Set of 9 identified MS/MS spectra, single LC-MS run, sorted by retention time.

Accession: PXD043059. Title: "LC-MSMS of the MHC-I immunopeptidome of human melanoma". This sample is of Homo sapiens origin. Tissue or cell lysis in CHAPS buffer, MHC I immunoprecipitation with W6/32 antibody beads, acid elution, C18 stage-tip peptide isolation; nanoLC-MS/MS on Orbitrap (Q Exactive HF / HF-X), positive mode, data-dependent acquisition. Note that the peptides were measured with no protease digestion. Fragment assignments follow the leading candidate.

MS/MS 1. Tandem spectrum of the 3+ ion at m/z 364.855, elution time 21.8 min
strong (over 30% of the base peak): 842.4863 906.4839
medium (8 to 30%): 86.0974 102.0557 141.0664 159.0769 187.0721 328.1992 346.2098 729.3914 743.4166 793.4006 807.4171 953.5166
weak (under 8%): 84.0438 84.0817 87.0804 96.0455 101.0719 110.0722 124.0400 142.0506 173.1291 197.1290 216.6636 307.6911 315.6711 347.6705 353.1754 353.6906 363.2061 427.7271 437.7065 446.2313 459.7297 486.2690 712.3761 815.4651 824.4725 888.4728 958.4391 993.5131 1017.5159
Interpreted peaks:
- 353.6906: y5²⁺
- 793.4006: y6
- 906.4839: y7
- 187.0721: b2
- 486.2690: y4-CH4SO
- 842.4863: y7-CH4SO
- 888.4728: y7-H2O
- 1017.5159: y8-H2O
- 958.4391: b8-NH3
- 159.0769: a2
- 84.0438: imm(E-H2O)
- 86.0974: imm(L/I)
- 102.0557: imm(E)
Top hit: GEISRM(ox)REV
Reliability: 90%
Share of listed intensity explained: 57%
Protein match: Exocyst complex component 5 (EXOC5, O00471)
Protein positions: 207-215

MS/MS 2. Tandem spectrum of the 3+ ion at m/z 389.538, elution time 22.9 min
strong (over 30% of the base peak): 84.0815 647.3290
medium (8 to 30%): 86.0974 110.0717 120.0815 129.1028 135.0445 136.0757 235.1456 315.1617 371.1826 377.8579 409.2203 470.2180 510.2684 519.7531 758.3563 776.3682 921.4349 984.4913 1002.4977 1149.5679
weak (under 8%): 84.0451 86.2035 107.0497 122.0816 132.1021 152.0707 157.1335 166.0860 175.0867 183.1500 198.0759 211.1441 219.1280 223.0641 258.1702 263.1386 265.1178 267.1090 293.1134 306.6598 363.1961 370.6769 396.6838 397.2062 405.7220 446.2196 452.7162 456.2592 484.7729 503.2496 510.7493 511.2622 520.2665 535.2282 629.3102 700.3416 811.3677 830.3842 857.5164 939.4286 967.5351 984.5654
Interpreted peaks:
- 166.0860: y1
- 409.2203: y3
- 510.2684: y4
- 647.3290: y5
- 776.3682: y6
- 939.4286: y7
- 470.2180: y7²⁺
- 519.7531: y8²⁺
- 629.3102: y5-H2O
- 315.1617: y5-H2O²⁺
- 758.3563: y6-H2O
- 510.7493: y8-H2O²⁺
- 211.1441: b2-NH3
- 503.2496: b4-NH3
- 371.1826: b6-NH3²⁺
- 984.4913: b8-NH3
- 235.1456: internal VY-CO
- 263.1386: internal VY
- 265.1178: internal YE-CO
- 267.1090: internal EH
- 293.1134: internal YE
- 84.0451: imm(E-H2O)
- 84.0815: imm(K-NH3)
- 110.0717: imm(H)
- 120.0815: imm(F)
- 136.0757: imm(Y)
Top hit: KVYEHTSRF
Reliability: 99%
Share of listed intensity explained: 63%
Protein match: Transcriptional regulator ATRX (ATRX, P46100)
Protein positions: 307-315

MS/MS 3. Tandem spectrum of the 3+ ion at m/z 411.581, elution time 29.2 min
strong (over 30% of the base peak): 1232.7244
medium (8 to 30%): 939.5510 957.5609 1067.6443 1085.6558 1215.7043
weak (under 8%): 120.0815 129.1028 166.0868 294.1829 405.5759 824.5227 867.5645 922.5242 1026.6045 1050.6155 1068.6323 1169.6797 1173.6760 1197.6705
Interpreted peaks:
- 166.0868: y1
- 294.1829: y2
- 824.5227: b6
- 939.5510: b7
- 1067.6443: b8
- 922.5242: b7-NH3
- 1050.6155: b8-NH3
- 405.5759: precursor-H2O³⁺
- 1232.7244: precursor
- 120.0815: imm(F)
Top hit: RIREIRDKF
Reliability: 90%
Share of listed intensity explained: 70%
Protein match: Vigilin (HDLBP, Q00341)
Protein positions: 529-537

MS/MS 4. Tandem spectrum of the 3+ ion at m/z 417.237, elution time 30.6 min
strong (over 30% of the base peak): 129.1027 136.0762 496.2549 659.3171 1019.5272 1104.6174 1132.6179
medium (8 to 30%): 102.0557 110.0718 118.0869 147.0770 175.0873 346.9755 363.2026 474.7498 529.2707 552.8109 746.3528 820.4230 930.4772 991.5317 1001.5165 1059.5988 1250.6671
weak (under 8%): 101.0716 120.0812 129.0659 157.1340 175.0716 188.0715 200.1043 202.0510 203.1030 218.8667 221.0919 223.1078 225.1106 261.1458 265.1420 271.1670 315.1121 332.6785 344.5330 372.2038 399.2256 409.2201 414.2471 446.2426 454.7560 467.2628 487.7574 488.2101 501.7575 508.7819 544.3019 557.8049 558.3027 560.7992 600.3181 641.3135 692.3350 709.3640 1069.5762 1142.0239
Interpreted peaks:
- 118.0869: y1
- 414.2471: b3
- 529.2707: b4
- 265.1420: b4²⁺
- 692.3350: b5
- 820.4230: b6
- 474.7498: b7²⁺
- 1019.5272: b8
- 1132.6179: b9
- 271.1670: y5-NH3²⁺
- 930.4772: b7-H2O
- 1001.5165: b8-H2O
- 501.7575: b8-NH3²⁺
- 557.8049: b9-H2O²⁺
- 558.3027: b9-NH3²⁺
- 991.5317: a8
- 1104.6174: a9
- 101.0716: imm(Q)
- 102.0557: imm(E)
- 136.0762: imm(Y)
Top hit: REKDYKQALV
Reliability: 99%
Share of listed intensity explained: 51%
Protein match: Zinc finger CCCH domain-containing protein 7B (ZC3H7B, Q9UGR2)
Protein positions: 48-57

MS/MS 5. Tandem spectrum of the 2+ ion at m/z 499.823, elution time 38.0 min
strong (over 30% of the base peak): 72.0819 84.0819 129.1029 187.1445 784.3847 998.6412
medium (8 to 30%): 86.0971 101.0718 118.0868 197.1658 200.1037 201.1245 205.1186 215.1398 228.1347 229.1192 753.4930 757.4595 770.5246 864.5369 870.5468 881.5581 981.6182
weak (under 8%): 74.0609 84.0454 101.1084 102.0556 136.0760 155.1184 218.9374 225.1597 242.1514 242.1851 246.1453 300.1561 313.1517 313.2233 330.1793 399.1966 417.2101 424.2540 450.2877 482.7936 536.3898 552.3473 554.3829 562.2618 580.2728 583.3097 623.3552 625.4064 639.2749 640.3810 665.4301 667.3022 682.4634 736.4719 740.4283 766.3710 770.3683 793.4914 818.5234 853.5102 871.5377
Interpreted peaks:
- 118.0868: y1
- 246.1453: y2
- 757.4595: y7
- 870.5468: y8
- 242.1851: b2
- 313.2233: b3
- 682.4634: b6
- 753.4930: b7
- 881.5581: b8
- 228.1347: y2-H2O
- 229.1192: y2-NH3
- 300.1561: y3-NH3
- 740.4283: y7-NH3
- 853.5102: y8-NH3
- 225.1597: b2-NH3
- 536.3898: b5-H2O
- 665.4301: b6-NH3
- 736.4719: b7-NH3
- 864.5369: b8-NH3
- 101.1084: a1
- 998.6412: precursor
- 72.0819: imm(V)
- 84.0454: imm(Q-NH3)
- 84.0819: imm(K-NH3)
- 86.0971: imm(L/I)
- 101.0718: imm(Q)
Top hit: KLAKLQAQV
Reliability: 99%
Share of listed intensity explained: 46%

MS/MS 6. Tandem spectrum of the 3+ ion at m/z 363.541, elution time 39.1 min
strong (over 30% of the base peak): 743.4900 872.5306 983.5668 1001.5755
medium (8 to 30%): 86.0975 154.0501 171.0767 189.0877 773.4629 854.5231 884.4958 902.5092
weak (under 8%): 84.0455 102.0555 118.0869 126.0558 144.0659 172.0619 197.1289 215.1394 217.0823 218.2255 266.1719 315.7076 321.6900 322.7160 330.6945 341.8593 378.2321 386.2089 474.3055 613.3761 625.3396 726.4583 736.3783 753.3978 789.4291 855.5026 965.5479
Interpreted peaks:
- 118.0869: y1
- 474.3055: y4
- 315.7076: y5²⁺
- 743.4900: y6
- 872.5306: y7
- 1001.5755: y8
- 217.0823: b2
- 613.3761: y5-NH3
- 726.4583: y6-NH3
- 854.5231: y7-H2O
- 855.5026: y7-NH3
- 983.5668: y8-H2O
- 189.0877: a2
- 84.0455: imm(E-H2O)
- 86.0975: imm(L/I)
- 102.0555: imm(E)
Top hit: SEELRSRIV
Reliability: 99%
Share of listed intensity explained: 72%
Protein match: Proteasome inhibitor PI31 subunit (PSMF1, Q92530)
Protein positions: 127-135

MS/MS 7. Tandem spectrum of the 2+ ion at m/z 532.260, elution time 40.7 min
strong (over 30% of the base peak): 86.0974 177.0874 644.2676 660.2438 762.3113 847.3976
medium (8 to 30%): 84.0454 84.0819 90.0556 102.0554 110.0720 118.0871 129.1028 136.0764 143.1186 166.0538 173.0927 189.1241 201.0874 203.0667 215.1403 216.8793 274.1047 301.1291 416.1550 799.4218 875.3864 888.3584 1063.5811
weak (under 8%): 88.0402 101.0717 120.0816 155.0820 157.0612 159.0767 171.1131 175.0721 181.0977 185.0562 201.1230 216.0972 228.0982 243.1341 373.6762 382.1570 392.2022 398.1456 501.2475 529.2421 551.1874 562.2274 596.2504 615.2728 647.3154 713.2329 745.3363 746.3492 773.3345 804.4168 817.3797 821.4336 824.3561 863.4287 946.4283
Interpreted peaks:
- 118.0871: y1
- 189.1241: y2
- 863.4287: y7
- 201.0874: b2
- 615.2728: b5
- 762.3113: b6
- 875.3864: b7
- 946.4283: b8
- 171.1131: y2-H2O
- 173.0927: a2
- 847.3976: a7
- 562.2274: internal EERM(ox)
- 84.0454: imm(E-H2O)
- 86.0974: imm(L/I)
- 102.0554: imm(E)
Top hit: AEEERM(ox)IAV
Reliability: 98%
Share of listed intensity explained: 42%
Protein match: Zinc finger protein 891 (ZNF891, A8MT65)
Protein positions: 25-33

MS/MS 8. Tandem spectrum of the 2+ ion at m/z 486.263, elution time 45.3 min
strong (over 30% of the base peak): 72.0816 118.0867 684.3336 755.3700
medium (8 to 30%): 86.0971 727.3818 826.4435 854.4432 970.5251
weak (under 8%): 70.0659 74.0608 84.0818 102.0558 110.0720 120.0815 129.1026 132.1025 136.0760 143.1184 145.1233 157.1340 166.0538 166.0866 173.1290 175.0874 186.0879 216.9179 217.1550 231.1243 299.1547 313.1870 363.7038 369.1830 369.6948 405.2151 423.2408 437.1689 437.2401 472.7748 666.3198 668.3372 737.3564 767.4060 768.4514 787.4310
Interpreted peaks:
- 118.0867: y1
- 217.1550: y2
- 787.4310: y7
- 684.3336: b6
- 755.3700: b7
- 854.4432: b8
- 666.3198: b6-H2O
- 737.3564: b7-H2O
- 369.1830: b7-H2O²⁺
- 826.4435: a8
- 668.3372: internal PIRDDA
- 70.0659: imm(P)
- 72.0816: imm(V)
- 86.0971: imm(L/I)
Top hit: SPIRDDAVV
Reliability: 98%
Share of listed intensity explained: 78%
Protein match: Protein NEDD1 (NEDD1, Q8NHV4)
Protein positions: 411-419

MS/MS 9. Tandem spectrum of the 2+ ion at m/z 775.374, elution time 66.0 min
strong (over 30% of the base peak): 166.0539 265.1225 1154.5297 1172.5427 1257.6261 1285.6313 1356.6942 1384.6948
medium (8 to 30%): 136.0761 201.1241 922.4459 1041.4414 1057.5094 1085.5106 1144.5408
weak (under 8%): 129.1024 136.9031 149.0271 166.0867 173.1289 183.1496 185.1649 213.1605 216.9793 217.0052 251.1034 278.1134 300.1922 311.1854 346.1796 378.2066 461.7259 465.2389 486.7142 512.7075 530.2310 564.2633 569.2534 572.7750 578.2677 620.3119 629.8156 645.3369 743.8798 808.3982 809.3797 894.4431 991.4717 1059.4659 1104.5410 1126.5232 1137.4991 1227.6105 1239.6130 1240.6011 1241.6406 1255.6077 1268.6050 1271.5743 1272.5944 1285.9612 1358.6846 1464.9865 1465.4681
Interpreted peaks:
- 166.0539: y1
- 265.1225: y2
- 378.2066: y3
- 465.2389: y4
- 645.3369: b5
- 808.3982: b6
- 922.4459: b7
- 461.7259: b7²⁺
- 1085.5106: b8
- 1172.5427: b9
- 1285.6313: b10
- 1384.6948: b11
- 201.1241: y2-CH4SO
- 1154.5297: b9-H2O
- 1268.6050: b10-NH3
- 183.1496: a2
- 1057.5094: a8
- 1144.5408: a9
- 1257.6261: a10
- 1356.6942: a11
- 185.1649: internal LV-CO
- 213.1605: internal LV
- 251.1034: internal YS
- 278.1134: internal YN
- 300.1922: internal SLV
- 136.0761: imm(Y)
Top hit: LPYRDYNYSLVM(ox)
Reliability: 99%
Share of listed intensity explained: 84%
Protein match: 3-hydroxy-3-methylglutaryl-coenzyme A reductase (HMGCR, P04035)
Protein positions: 512-523